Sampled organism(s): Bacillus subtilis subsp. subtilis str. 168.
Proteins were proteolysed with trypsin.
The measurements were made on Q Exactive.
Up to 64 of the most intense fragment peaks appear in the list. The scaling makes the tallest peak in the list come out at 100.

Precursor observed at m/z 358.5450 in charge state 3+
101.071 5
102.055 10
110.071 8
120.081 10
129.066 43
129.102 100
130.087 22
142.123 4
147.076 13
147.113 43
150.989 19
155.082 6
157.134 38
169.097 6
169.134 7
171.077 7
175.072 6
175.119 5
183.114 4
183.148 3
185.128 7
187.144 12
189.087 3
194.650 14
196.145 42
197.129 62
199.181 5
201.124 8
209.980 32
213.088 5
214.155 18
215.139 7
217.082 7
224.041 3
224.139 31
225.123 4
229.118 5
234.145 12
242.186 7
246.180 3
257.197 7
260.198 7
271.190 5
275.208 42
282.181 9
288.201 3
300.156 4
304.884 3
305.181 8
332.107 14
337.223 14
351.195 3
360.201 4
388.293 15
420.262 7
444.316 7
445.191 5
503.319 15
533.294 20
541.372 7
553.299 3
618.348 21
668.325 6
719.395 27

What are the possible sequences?
QIITDDIKK
Assignment confidence: high
Close rivals: n/a

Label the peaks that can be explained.
147.113 [y(1)], 275.208 [y(2)], 388.293 [y(3)], 194.650 [y(3)^2+], 503.319 [y(4)], 618.348 [y(5)], 719.395 [y(6)], 360.201 [y(6)^2+], 129.102 [y(1)-H2O], 130.087 [y(1)-NH3], 257.197 [y(2)-H2O], 351.195 [y(6)-H2O^2+], 224.139 [b(2)-H2O], 225.123 [b(2)-NH3], 337.223 [b(3)-H2O], 553.299 [b(5)-H2O], 668.325 [b(6)-H2O], 101.071 [a(1)], 214.155 [a(2)], 332.107 [internal-TDD], 445.191 [internal-ITDD]

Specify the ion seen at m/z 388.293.
Identity of m/z 388.293: y(3) - the last 3 residues (IKK), charge 1+.

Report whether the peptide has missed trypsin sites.
Yes: after K8 (1 in all).

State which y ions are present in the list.
y1, y2, y3, y4, y5 and y6.

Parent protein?
Uncharacterized HTH-type transcriptional regulator YurK (yurK, O32152), residues 16 to 24.